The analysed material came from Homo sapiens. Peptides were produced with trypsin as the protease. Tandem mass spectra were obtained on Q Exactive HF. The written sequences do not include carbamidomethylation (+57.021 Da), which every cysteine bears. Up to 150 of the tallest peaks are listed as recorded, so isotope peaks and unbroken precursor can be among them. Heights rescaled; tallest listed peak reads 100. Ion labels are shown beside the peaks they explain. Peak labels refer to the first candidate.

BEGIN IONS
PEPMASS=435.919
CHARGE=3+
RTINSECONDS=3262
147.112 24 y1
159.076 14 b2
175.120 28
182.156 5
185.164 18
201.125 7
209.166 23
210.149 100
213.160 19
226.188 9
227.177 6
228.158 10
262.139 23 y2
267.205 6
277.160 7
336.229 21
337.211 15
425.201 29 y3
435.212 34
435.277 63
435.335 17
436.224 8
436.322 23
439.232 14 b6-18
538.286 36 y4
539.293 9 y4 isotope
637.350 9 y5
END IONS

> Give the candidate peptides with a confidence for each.
GTGGALVLVLYDK, confident, 99%

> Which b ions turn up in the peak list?
b2.

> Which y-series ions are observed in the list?
y1, y2, y3, y4 and y5.

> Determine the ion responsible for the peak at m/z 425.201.
It is y3 at m/z 425.201: the last 3 residues (YDK), charge 1+.